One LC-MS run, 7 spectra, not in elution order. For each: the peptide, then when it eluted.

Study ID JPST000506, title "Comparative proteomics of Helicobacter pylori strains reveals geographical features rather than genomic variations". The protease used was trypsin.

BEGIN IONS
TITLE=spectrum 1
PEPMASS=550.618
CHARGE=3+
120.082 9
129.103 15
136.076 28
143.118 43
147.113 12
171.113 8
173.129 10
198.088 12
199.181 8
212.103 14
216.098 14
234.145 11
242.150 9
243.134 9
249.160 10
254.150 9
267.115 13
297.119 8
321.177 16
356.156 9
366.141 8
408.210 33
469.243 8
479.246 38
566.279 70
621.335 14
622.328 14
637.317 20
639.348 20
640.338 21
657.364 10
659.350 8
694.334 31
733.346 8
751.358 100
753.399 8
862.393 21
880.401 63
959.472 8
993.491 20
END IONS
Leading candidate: GLNTASLIEGGASASSSK (very strong)
Interpreted peaks: 147.113 = y1 +K, 234.145 = y2 +S, 321.177 = y3 +S, 408.210 = y4 +S, 479.246 = y5 +A, 566.279 = y6 +S, 637.317 = y7 +A, 694.334 = y8 +G, 751.358 = y9 +G, 880.401 = y10 +E, 993.491 = y11 +I, 171.113 = b2 +GL, 657.364 = b7, 129.103 = y1-H2O, 733.346 = y9-H2O, 862.393 = y10-H2O, 639.348 = b7-H2O, 640.338 = b7-NH3, 143.118 = a2, 198.088 = int(NT-H2O), 216.098 = int(NT), 243.134 = int(IE)
RT (min): 115.6

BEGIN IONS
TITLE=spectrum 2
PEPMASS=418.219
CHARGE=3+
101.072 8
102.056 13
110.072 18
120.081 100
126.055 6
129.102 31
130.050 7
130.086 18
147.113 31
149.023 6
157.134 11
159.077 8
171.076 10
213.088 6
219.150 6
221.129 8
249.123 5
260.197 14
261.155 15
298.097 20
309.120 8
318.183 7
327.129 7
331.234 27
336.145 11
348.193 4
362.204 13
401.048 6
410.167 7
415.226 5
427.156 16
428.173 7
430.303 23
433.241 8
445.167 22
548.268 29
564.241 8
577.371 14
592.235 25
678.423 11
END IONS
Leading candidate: ESQTETFVAIK (very strong)
Interpreted peaks: 147.113 = y1 +K, 260.197 = y2 +I, 331.234 = y3 +A, 430.303 = y4 +V, 577.371 = y5 +F, 678.423 = y6 +T, 129.102 = y1-H2O, 130.086 = y1-NH3, 327.129 = b3-H2O, 428.173 = b4-H2O, 102.056 = a1, 221.129 = int(TF-CO), 249.123 = int(TF), 318.183 = int(FVA), 348.193 = int(TFV), 101.072 = Imm-Q, 120.081 = Imm-F
Apparently also in the isolation window: HC(cam)FFIDATNK [z=3] - 261.155 = y2, 298.097 = b2, 362.204 = y3, 433.241 = y4, 445.167 = b3, 548.268 = y5, 592.235 = b4
RT (min): 81.0

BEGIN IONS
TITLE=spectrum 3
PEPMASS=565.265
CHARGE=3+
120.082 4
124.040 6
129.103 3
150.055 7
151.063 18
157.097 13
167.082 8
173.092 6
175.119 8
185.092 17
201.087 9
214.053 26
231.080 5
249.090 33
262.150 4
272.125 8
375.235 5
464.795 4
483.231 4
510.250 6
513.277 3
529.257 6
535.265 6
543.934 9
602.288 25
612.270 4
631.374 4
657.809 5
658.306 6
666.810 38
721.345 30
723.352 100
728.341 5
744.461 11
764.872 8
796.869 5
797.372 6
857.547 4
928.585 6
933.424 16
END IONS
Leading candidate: TM(ox)IENRPDWC(cam)LSR (very strong)
Interpreted peaks: 175.119 = y1 +R, 262.150 = y2 +S, 375.235 = y3 +L, 535.265 = y4 +C(cam), 721.345 = y5 +W, 933.424 = y7 +PD, 602.288 = y9^2 +NR, 666.810 = y10^2 +E, 723.352 = y11^2 +I, 796.869 = y12^2 +M(ox), 249.090 = b2 +TM(ox), 657.809 = y10-H2O^2, 764.872 = y12-CH4SO^2, 185.092 = b2-CH4SO, 231.080 = b2-H2O, 543.934 = precursor-CH4SO^3, 483.231 = int(NRPD), 513.277 = int(IENR), 658.306 = y10-H2O^2+i, 797.372 = y12^2+i
RT (min): 89.3

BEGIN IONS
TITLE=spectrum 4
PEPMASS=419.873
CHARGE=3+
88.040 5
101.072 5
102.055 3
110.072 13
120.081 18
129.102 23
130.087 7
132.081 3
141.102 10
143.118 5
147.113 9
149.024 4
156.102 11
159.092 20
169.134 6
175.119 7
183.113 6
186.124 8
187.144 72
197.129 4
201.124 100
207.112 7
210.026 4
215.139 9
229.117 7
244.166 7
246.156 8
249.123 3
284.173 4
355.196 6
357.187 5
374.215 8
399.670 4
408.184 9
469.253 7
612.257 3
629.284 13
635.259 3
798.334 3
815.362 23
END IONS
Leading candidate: DITIWC(cam)ANHK (very strong)
Interpreted peaks: 147.113 = y1 +K, 284.173 = y2 +H, 469.253 = y4 +AN, 629.284 = y5 +C(cam), 815.362 = y6 +W, 408.184 = y6^2, 229.117 = b2 +DI, 129.102 = y1-H2O, 130.087 = y1-NH3, 612.257 = y5-NH3, 798.334 = y6-NH3, 399.670 = y6-NH3^2, 88.040 = a1, 201.124 = a2, 187.144 = int(IT-CO), 197.129 = int(IT-H2O), 215.139 = int(IT), 110.072 = Imm-H, 159.092 = Imm-W
RT (min): 96.7

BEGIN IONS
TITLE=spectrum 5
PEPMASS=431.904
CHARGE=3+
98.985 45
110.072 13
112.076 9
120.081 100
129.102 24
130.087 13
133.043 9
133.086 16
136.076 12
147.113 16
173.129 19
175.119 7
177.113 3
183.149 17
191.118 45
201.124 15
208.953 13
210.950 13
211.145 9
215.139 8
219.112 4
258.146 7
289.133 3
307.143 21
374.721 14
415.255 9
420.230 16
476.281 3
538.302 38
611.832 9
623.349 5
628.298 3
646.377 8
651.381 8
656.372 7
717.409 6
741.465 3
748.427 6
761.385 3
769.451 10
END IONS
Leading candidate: AFLRGDTLLC(cam)K (very strong)
Interpreted peaks: 147.113 = y1 +K, 307.143 = y2 +C(cam), 420.230 = y3 +L, 538.302 = y9^2, 611.832 = y10^2 +F, 219.112 = b2 +AF, 761.385 = b7, 129.102 = y1-H2O, 130.087 = y1-NH3, 289.133 = y2-H2O, 191.118 = a2, 215.139 = int(TL), 120.081 = Imm-F, 133.043 = Imm-C(cam)
RT (min): 109.9

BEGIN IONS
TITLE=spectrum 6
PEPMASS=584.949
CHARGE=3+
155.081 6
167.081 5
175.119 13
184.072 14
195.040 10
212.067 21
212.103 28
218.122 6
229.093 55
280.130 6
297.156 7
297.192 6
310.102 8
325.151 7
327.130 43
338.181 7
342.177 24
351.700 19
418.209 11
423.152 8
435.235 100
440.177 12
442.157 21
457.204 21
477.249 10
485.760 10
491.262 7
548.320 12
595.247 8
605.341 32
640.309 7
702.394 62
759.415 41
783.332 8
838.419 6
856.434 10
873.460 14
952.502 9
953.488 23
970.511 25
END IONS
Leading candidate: NNIDPNDPNGPGLPYR (very strong)
Interpreted peaks: 175.119 = y1 +R, 338.181 = y2 +Y, 435.235 = y3 +P, 218.122 = y3^2, 548.320 = y4 +L, 605.341 = y5 +G, 702.394 = y6 +P, 351.700 = y6^2, 759.415 = y7 +G, 873.460 = y8 +N, 970.511 = y9 +P, 485.760 = y9^2, 229.093 = b2 +NN, 342.177 = b3 +I, 457.204 = b4 +D, 783.332 = b7 +PND, 418.209 = y3-NH3, 856.434 = y8-NH3, 953.488 = y9-NH3, 477.249 = y9-NH3^2, 640.309 = y12-NH3^2, 212.067 = b2-NH3, 325.151 = b3-NH3, 440.177 = b4-NH3, 155.081 = int(GP), 212.103 = int(PN), 327.130 = int(DPN), 442.157 = int(DPND), 595.247 = int(PNDPNG)
RT (min): 99.8

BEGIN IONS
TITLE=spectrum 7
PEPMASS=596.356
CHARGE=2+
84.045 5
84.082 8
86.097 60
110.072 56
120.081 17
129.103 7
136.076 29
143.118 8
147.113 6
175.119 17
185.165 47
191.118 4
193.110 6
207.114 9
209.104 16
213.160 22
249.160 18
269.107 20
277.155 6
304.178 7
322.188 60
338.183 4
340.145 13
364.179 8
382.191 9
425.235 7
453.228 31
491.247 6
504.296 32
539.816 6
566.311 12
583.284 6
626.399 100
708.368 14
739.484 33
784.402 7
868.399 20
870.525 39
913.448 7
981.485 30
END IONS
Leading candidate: IAHMIPGLIAR (very strong)
Interpreted peaks: 175.119 = y1 +R, 626.399 = y6, 739.484 = y7 +I, 870.525 = y8 +M, 504.296 = y9^2 +H, 539.816 = y10^2 +A, 322.188 = b3 +IAH, 453.228 = b4 +M, 566.311 = b5 +I, 304.178 = b3-H2O, 425.235 = a4, 209.104 = int(AH), 269.107 = int(HM), 340.145 = int(AHM), 382.191 = int(HMI), 86.097 = Imm-L/I, 110.072 = Imm-H
RT (min): 116.6